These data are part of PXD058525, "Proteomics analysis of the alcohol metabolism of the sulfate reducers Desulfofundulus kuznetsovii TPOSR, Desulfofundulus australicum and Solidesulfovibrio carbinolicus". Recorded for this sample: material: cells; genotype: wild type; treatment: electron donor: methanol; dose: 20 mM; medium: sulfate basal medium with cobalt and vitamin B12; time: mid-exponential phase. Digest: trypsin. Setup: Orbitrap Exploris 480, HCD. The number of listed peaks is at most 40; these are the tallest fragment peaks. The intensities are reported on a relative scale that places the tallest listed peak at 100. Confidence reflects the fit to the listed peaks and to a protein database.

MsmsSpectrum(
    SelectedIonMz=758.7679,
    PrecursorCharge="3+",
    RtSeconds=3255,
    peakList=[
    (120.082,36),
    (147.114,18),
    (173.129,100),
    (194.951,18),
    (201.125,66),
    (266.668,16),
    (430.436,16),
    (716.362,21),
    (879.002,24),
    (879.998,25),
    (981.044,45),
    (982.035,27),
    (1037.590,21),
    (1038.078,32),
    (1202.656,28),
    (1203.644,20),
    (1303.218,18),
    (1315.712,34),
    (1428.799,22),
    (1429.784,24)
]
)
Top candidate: SIIGFGTAVILEDEAEKLAGLK (confidence 90%)
PTMs: none | Monoisotopic mass: 2273.2519 Da | Error: +13.2 ppm | Matched intensity: 64% | Backbone bonds with an ion: 7 of 21
Peak identities: imm(F) (120.082) | y1 (147.114) | a2 (173.129) | b2 (201.125) | y17²⁺ (879.002) | y19²⁺ (981.044) | y20²⁺ (1037.590) | y11 (1202.656) | y12 (1315.712) | y13 (1428.799)